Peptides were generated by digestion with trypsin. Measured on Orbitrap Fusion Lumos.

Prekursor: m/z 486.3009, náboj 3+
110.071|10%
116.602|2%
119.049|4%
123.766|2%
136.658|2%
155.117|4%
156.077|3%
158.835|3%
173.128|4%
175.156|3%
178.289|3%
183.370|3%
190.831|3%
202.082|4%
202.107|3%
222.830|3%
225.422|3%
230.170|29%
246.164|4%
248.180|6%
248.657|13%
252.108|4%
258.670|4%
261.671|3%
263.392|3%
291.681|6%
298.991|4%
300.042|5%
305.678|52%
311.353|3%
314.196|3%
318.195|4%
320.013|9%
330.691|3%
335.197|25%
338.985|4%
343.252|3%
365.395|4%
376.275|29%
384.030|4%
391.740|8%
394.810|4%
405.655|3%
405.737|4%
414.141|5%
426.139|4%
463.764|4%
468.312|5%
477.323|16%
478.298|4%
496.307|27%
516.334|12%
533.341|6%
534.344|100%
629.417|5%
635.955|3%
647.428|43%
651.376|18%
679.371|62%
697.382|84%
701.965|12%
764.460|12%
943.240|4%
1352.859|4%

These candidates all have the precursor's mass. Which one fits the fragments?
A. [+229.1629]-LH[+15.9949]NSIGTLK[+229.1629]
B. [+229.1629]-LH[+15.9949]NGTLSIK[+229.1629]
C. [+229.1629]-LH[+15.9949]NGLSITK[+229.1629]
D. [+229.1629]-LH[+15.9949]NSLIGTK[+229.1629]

[+229.1629]-LH[+15.9949]NSLIGTK[+229.1629], choice D.

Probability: 90%
Annotation: 110.071 (immonium H); 202.082 (internal-NS); 230.170 (cleaved tag); 248.657 (b2^2); 258.670 (y3-H2O^2); 305.678 (b3^2); 343.252 (b1); 376.275 (y1); 405.737 (b5^2); 468.312 (a2); 477.323 (y2); 478.298 (b2-H2O); 496.307 (b2); 516.334 (y3-H2O); 534.344 (y3); 629.417 (y4-H2O); 647.428 (y4); 679.371 (b4-H2O); 697.382 (b4)